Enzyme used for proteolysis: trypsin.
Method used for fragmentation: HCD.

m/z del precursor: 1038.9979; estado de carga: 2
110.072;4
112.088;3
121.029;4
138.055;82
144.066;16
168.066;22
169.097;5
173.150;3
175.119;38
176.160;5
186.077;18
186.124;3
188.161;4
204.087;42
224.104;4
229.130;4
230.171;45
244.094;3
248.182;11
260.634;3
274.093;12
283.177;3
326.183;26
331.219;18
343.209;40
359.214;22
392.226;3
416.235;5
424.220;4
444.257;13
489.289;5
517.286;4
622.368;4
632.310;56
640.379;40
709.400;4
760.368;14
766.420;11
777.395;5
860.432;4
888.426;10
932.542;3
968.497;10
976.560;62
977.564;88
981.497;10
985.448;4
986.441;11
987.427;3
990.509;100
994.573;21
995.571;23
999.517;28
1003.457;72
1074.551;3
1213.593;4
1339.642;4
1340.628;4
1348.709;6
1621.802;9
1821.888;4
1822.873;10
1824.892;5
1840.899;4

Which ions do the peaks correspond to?
y(1) +R	175.119
y(3) +PA	343.209
y(4) +T	444.257
y(6) +PV	640.379
b(1) +[TMT6plex]-E	359.214
b(2) +G	416.235
b(3) +T	517.286
b(4) +D	632.310
b(5) +Q	760.368
b(6) +Q	888.426
b(7) +D	1003.457
b(9) +PI	1213.593
y(2)-NH3	229.130
y(3)-NH3	326.183
y(6)-H2O	622.368
y(7)-H3PO4	709.400
y(8)-H3PO4	766.420
y(10)-H3PO4	976.560
b(7)-H2O	985.448
b(11)-H3PO4	1339.642
a(1)	331.219
a(3)	489.289
a(6)	860.432
internal PA	169.097
internal DQ	244.094
R-NH3 immonium	112.088
intact tag	230.171

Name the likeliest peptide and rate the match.
- [TMT6plex]-EGTDQQDPIGS[Phospho]PVTPAR - 0.99

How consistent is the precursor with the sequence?
Calculation gives m/z 1038.9937, hence an error of +4.1 ppm.

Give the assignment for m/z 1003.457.
Identity of m/z 1003.457: b(7) - the first 7 residues (EGTDQQD), charge 1+.

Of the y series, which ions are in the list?
y1, y3, y4 and y6.

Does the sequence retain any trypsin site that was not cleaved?
Count: 0.